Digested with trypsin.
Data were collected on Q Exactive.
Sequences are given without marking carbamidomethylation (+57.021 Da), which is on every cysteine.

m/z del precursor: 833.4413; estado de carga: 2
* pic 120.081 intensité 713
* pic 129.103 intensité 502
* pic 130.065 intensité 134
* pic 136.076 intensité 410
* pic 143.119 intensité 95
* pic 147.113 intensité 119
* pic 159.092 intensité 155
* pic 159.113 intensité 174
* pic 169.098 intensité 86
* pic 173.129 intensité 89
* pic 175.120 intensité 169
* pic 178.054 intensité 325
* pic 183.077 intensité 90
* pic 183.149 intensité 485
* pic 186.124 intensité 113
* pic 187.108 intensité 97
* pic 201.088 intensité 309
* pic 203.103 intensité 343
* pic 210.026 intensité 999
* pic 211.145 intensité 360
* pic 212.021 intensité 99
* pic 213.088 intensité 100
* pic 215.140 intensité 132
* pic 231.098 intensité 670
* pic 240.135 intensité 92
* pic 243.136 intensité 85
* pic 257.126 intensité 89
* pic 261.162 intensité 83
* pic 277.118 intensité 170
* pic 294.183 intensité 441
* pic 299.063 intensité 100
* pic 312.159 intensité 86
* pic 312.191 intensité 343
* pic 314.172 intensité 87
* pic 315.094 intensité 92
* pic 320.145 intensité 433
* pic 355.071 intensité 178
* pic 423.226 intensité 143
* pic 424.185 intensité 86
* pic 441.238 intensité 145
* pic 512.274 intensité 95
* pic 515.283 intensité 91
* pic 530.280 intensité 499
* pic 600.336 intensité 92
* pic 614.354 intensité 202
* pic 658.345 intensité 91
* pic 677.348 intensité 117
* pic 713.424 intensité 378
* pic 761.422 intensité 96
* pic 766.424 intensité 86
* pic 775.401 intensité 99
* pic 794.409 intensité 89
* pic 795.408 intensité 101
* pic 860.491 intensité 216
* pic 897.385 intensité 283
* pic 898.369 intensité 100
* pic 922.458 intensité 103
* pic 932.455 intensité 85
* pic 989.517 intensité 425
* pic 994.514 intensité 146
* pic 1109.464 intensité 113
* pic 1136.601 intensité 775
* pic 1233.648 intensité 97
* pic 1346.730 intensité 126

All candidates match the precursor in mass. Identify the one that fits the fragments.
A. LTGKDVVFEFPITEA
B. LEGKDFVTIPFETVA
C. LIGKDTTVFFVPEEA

Which one? A, LTGKDVVFEFPITEA. Number of matched b and y ions: 12 for A, 1 for B and 0 for C.

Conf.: high, 99%
Annotated peaks: 320.145 (y3), 530.280 (y5), 677.348 (y6), 215.140 (b2), 515.283 (b5), 614.354 (b6), 713.424 (b7), 860.491 (b8), 989.517 (b9), 1136.601 (b10), 1233.648 (b11), 1346.730 (b12), 201.088 (y2-H2O), 512.274 (y5-H2O), 294.183 (int(PIT-H2O)), 312.191 (int(PIT)), 314.172 (int(DVV)), 424.185 (int(FEF)), 441.238 (int(PITE)), 120.081 (imm. F)